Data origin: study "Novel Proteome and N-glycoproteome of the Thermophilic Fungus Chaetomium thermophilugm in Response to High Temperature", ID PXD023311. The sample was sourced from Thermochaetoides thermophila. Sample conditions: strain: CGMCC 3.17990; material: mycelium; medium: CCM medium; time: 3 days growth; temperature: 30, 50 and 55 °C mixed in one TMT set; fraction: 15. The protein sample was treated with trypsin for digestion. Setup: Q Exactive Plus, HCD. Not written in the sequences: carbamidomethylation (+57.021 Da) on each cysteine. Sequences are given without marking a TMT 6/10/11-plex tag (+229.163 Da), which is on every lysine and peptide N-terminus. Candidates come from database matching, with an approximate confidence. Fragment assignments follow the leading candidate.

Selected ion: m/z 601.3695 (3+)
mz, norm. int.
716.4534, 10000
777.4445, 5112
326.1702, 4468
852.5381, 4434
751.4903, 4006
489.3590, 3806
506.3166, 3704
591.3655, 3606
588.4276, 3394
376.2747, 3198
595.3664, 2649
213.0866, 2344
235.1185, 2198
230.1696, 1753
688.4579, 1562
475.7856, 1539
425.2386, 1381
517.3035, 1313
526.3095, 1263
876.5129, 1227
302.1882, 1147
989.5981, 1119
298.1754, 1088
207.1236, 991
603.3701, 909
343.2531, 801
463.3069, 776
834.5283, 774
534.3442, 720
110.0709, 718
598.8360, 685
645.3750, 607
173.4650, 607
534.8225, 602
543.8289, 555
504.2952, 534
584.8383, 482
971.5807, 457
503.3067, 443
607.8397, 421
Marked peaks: {"y1+ +K": 376.27, "y2+ +I": 489.36, "y3+ +V": 588.43, "y4+ +Y": 751.49, "y5+ +T": 852.54, "y6+ +H": 989.60, "y7++ +P": 543.83, "b1+ +I": 343.25, "b2+ +Y": 506.32, "b3+ +P": 603.37, "b4+ +L": 716.45, "b6++ +PH": 475.79, "b7++ +T": 526.31, "b8++ +Y": 607.84, "y5-H2O+": 834.53, "y6-H2O+": 971.58, "y7-H2O++": 534.82, "y8-H2O++": 591.37, "b7-H2O++": 517.30, "b8-H2O++": 598.84, "a4+": 688.46, "precursor-H2O+++": 595.37, "internal-PH-CO": 207.12, "internal-PH": 235.12, "immonium H": 110.07, "tag ion": 230.17}
Best candidate: IYPLPHTYVIK
Probability correct: 0.99
Molecular formula: C83[13C]8H142N16[15N]2O19
Share of listed intensity explained: 73%
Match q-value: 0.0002
Source protein: Succinate dehydrogenase [ubiquinone] iron-sulfur subunit, mitochondrial (CTHT_0054850, G0SBU7)
Location: 143-153
Stretches of unproven order: none